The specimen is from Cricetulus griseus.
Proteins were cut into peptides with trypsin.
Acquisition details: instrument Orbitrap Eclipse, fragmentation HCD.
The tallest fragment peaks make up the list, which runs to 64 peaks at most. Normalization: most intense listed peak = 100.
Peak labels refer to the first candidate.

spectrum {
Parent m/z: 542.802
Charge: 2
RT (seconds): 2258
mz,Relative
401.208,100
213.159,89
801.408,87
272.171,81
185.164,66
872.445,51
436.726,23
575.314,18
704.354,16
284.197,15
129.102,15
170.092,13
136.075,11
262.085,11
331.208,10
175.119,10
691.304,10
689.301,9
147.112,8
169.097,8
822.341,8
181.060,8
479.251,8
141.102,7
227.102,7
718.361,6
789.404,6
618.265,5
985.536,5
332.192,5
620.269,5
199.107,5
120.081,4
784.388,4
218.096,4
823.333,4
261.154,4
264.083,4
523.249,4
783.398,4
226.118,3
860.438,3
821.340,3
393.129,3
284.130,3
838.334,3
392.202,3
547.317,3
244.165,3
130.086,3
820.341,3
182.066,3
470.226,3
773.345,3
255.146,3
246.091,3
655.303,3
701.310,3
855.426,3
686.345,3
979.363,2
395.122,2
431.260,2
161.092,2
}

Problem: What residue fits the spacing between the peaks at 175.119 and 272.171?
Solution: Gap: 97.052 | Match: proline (P) | Residue mass: 97.053

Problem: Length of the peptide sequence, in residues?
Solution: 9 amino acid residues.

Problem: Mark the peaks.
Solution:
175.119: y1
272.171: y2
872.445: y7
436.726: y7^2
985.536: y8
213.159: b2
255.146: y2-17
855.426: y7-17
185.164: a2
199.107: internal-EP-28
227.102: internal-EP
470.226: internal-DKEP

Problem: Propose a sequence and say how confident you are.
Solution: VLLDDKEPR
Match confidence: 95%

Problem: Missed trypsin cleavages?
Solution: Yes, 1; the enzyme did not cut after K6.

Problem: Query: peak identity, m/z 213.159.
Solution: The signal at m/z 213.159 is annotated b2: the first 2 residues (VL), charge 1+.

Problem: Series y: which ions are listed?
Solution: y1, y2, y7 and y8.

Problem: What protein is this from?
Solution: Cytochrome P450 4F6 isoform X1 (LOC100774594, A0A9J7GXP7), residues 556 to 564 (not unique: other genes encoding it, 1).